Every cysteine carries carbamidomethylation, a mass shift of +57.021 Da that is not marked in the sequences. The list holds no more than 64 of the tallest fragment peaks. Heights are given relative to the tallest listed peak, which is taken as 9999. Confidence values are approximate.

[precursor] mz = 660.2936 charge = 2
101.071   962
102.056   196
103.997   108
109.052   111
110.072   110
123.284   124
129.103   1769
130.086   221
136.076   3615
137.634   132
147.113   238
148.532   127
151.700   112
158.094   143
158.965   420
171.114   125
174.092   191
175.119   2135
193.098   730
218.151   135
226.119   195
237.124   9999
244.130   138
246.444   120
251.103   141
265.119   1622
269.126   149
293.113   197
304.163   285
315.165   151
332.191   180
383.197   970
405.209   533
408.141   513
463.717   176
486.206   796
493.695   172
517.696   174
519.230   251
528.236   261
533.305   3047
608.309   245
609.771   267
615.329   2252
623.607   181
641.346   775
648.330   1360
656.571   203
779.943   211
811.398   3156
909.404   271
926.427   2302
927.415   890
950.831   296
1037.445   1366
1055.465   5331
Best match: TYEDYDKTER
Posterior probability: 0.99
Next best: nothing close
Molecular formula: C56H82N14O23
Bonds covered: 9 of 9
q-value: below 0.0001
Precursor neutral mass: 1318.573 Da
Order taken from the database: none
Matched peaks:
y1	175.119
y2	304.163
y3	405.209
y4	533.305
y5	648.330
y6	811.398
y7	926.427
y7++	463.717
y8	1055.465
y8++	528.236
y9++	609.771
b2	265.119
y1-NH3	158.094
y7-NH3	909.404
y8-H2O++	519.230
a2	237.124
internal DK	244.130
internal YE	293.113
internal YED	408.141
immonium E	102.056
immonium Y	136.076

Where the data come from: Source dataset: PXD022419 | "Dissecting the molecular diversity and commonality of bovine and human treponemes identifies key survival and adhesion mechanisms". Experimental condition: material: cell pellet. Proteins were subjected to digestion with trypsin. Measurements were performed with Q Exactive as the instrument.